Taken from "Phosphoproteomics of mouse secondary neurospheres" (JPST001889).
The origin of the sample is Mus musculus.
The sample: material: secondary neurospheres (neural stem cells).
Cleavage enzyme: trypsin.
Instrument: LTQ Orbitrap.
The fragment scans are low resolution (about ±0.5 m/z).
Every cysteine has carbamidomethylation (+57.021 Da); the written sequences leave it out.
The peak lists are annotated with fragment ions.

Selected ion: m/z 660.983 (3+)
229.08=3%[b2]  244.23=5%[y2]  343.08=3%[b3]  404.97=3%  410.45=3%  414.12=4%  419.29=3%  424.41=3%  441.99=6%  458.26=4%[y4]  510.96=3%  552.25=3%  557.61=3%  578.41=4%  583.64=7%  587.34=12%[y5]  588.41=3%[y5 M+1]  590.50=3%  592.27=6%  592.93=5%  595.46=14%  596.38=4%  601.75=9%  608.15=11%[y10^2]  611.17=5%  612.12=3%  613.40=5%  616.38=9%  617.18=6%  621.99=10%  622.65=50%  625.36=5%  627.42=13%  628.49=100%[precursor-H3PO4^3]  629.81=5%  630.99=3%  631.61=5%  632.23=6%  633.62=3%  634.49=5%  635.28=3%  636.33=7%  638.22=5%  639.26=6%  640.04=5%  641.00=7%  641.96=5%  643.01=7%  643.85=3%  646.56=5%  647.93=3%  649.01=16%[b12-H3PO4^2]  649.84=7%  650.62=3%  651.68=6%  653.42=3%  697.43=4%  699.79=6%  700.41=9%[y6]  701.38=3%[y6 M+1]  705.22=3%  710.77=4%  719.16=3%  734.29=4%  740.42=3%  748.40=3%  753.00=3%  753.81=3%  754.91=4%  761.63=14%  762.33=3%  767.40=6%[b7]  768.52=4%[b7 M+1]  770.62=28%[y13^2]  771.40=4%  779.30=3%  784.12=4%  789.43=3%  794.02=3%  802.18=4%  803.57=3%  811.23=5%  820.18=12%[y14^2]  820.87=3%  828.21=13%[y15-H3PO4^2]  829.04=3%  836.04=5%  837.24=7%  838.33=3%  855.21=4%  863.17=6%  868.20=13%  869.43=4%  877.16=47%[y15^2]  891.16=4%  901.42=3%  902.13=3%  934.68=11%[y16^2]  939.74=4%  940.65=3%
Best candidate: LDNVSHTPS(ph)SYIETLPK
ID confidence: tentative, 45%
Other candidates: LDNVSHTPSS(ph)YIETLPK (tentative, 40%); LDNVSHT(ph)PSSYIETLPK (speculative, 10%)
Organism: Mus musculus
Neutral mass: 1979.927 Da